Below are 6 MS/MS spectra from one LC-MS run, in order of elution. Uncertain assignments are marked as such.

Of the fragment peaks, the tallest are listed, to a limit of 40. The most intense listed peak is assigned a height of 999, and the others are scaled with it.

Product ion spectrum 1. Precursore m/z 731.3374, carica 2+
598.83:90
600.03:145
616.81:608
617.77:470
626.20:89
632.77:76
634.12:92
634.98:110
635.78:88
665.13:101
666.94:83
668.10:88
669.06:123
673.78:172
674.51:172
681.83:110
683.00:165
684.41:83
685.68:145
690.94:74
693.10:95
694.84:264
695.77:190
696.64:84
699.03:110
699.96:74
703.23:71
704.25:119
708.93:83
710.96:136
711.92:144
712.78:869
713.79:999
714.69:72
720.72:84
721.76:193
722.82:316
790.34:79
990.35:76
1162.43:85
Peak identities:
703.23	y6
790.34	y7 +S
990.35	y9 +SL
1162.43	y11 +GD
674.51	y13++ +NA
722.82	prec-H2O++
Candidates, best first:
  (+57.02)-GNAGDSLSYHAGQK (outside chance)

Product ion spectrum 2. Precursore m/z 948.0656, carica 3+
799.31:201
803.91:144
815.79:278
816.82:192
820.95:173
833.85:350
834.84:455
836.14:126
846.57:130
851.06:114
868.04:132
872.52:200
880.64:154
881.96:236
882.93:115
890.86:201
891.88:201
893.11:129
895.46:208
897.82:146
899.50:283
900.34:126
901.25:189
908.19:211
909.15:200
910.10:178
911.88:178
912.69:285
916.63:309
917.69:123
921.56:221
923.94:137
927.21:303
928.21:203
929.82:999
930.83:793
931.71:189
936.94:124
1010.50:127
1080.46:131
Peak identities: -
Candidates, best first: none found

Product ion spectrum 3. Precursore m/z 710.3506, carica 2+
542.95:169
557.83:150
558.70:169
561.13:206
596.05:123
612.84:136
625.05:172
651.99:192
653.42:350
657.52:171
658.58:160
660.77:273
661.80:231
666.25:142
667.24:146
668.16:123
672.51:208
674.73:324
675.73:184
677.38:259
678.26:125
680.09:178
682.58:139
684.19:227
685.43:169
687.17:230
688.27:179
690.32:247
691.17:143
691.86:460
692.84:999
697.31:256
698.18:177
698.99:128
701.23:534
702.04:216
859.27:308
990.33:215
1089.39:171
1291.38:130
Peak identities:
859.27	y8
1291.38	y12
561.13	b5
990.33	b9
1089.39	b10 or y10
701.23	prec-H2O++
Candidates, best first:
  KSDDN(+0.98)SNLDVLAK (uncertain)

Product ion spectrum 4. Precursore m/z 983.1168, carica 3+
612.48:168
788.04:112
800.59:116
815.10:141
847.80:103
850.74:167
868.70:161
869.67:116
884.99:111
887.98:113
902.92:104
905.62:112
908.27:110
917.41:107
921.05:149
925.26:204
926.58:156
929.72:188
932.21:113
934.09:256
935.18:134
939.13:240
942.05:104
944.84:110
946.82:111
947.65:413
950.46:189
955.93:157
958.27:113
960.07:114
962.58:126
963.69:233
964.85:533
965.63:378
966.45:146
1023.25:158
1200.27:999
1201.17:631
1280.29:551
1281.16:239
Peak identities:
612.48	y11++
939.13	y17++
1023.25	y19++ +PA
1200.27	y22++ +PPC(+57.02)
800.59	y22+++
1280.29	y23++ +C(+57.02)
950.46	b18-H2O++
Candidates, best first:
  AC(+57.02)GVC(+57.02)PPC(+57.02)PAPC(+57.02)NPNAPPTPAEKEVQK selected as M+1 (uncertain)

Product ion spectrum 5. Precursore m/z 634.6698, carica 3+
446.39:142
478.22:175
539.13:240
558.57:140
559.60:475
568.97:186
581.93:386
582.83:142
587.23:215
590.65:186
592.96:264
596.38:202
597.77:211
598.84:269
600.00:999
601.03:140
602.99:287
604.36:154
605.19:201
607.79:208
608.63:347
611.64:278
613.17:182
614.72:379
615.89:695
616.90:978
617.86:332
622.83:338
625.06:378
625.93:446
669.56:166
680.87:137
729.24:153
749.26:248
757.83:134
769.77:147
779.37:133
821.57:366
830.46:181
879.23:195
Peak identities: -
Candidates, best first: no confident match

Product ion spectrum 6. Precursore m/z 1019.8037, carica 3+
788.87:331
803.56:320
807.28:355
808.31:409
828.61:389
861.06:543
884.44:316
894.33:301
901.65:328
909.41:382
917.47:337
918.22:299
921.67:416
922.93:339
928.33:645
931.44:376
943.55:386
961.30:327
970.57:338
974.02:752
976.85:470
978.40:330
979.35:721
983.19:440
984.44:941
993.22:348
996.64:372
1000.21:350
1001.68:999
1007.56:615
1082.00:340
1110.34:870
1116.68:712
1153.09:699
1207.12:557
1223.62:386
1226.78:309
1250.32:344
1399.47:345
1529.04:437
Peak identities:
807.28	y7
894.33	y8 +S
1110.34	y10 +DT
1223.62	y11 +L
931.44	b8
917.47	b15++
974.02	b16++ +L
1082.00	b18++ +DT
Candidates, best first:
  LEEISDEDQFHDYLVLDTSPDYVTGR selected as M+1 (uncertain)

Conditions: Taxon: Pieris rapae rapae. enzyme=trypsin. The measurements used Orbitrap Fusion Lumos as the mass spectrometer and CID for fragmentation. MS2 resolution: low (0.5 m/z tolerance).